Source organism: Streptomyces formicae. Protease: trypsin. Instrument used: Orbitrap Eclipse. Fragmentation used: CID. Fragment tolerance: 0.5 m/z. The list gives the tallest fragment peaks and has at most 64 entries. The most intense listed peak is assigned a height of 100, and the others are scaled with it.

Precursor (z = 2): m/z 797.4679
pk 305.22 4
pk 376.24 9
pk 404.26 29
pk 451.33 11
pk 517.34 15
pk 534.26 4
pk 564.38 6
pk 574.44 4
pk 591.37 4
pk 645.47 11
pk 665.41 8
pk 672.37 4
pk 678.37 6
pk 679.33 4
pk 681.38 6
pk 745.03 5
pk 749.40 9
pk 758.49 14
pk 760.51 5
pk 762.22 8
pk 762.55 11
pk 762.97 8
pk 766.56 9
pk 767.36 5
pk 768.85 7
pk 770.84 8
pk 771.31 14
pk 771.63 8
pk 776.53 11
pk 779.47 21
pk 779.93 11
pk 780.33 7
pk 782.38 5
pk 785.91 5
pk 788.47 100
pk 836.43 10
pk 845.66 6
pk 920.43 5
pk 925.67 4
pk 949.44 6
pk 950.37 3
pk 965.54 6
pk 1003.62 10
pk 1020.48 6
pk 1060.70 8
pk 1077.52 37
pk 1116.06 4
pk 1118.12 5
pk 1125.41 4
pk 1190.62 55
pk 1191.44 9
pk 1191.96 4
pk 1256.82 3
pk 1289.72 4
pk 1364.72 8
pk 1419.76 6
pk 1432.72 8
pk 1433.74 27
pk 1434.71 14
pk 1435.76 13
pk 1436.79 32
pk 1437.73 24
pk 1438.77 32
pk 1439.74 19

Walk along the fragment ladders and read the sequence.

The precursor's neutral mass is 1592.921 Da, given m/z 797.4679 and charge 2+.

y ladder (C-terminus first), start = water + proton (19.018):
y? 534.26: +515.24 = residues left unassigned
y? 591.37: +57.11 = G
y? 678.37: +87.00 = S
y? 749.40: +71.03 = A
y? 836.43: +87.03 = S
y? 949.44: +113.01 = L/I
y? 1020.48: +71.04 = A
y? 1077.52: +57.04 = G
y? 1190.62: +113.10 = L/I
The last y ion falls 403.31 short of MH+, which corresponds to V with the terminal +304.21

The b series goes from the N-terminus, and its starting value is a proton (1.007):
b1 404.26: +403.25 = V with the terminal +304.21
b2 517.34: +113.08 = L/I
b3 574.44: +57.10 = G
b4 645.47: +71.03 = A
b5 758.49: +113.02 = L/I
b6 845.66: +87.17 = S
b8 1003.62: +157.96 = perhaps A + S, or G + T (order unknown)
b9 1060.70: +57.08 = G
b11 1256.82: +196.12 = perhaps P + V (order unknown)
b12 1419.76: +162.94 = Y
From the last b ion to the whole peptide (MH+, less water): 156.16 = R

Partial sequence: [TMTpro]-VLGALSASG[196.12]YR. L stands for leucine or isoleucine, which have the same mass.

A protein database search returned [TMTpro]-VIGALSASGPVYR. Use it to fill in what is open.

- PV: calculated 196.121, observed 196.12
Its calculated mass is 1592.921 Da, and the precursor gives 1592.921.

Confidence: 99%
Ion assignments: {"788.47": "p-H2O++", "1190.62": "y12", "1077.52": "y11", "404.26": "b1", "517.34": "b2", "758.49": "b5", "645.47": "b4", "1003.62": "b8", "836.43": "y8", "1191.44": "y12 isotope", "749.40": "y7", "376.24": "a1", "1060.70": "b9", "949.44": "y9", "1419.76": "b12", "1020.48": "y10", "845.66": "b6", "678.37": "y6", "574.44": "b3", "534.26": "y4", "591.37": "y5", "950.37": "y9 isotope", "1256.82": "b11"}